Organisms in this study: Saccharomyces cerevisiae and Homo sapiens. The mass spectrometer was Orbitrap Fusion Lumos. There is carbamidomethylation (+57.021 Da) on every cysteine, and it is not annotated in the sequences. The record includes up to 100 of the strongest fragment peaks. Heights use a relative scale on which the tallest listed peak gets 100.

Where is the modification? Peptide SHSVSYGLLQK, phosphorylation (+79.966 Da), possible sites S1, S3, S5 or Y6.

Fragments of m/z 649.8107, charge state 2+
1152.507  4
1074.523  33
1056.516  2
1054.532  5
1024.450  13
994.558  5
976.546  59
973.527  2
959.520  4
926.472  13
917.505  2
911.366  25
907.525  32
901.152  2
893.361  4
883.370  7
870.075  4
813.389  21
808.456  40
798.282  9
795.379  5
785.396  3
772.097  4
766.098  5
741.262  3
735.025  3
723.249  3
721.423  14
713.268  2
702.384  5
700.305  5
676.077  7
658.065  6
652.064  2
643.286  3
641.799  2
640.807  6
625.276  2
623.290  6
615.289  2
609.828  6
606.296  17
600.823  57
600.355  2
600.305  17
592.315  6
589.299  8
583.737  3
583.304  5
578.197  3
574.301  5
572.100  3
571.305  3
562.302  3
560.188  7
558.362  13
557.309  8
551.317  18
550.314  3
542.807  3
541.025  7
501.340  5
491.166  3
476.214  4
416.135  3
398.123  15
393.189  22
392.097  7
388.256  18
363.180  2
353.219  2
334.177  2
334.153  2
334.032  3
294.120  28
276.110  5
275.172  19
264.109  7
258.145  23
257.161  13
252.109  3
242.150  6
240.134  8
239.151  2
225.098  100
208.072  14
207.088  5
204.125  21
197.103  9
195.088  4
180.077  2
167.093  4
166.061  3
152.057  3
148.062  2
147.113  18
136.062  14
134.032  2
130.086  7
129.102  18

What is seen for b2 at 225.098, y10²⁺ at 606.296 and y9 at 1074.523 fits S3 and does not fit S1. b3 at 392.097, y7 at 808.456 and y8 at 907.525 can be explained by S3 but not by S5. Agreement with y6 at 721.423, y7 at 808.456 and y8 at 907.525 is found for S3 but not for Y6. The modification is located at S3, i.e. SHS[+79.9663]VSYGLLQK.

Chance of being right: 99%
Peak labels:
mz,ion
225.098,b2
976.546,y9-H3PO4
600.823,p-H3PO4²⁺
808.456,y7
1074.523,y9
907.525,y8
294.120,b3-H3PO4
911.366,b8
258.145,y2-NH3
393.189,b4-H3PO4
813.389,b8-H3PO4
275.172,y2
147.113,y1
129.102,y1-H2O
388.256,y3
606.296,y10²⁺
721.423,y6
257.161,y2-H2O
926.472,b9-H3PO4
1024.450,b9
558.362,y5
197.103,a2
798.282,b7
557.309,y10-H3PO4²⁺
883.370,a8
130.086,y1-NH3
560.188,b5-H2O
392.097,b3
242.150,int. LQ
640.807,p-H2O²⁺
501.340,y4
700.305,b7-H3PO4
207.088,b2-H2O
1054.532,b10-H3PO4
1152.507,b10
893.361,b8-H2O
491.166,b4
741.262,b6
723.249,b6-H2O
578.197,b5
643.286,b6-H3PO4
1056.516,y9-H2O
713.268,a6
334.177,int. YGL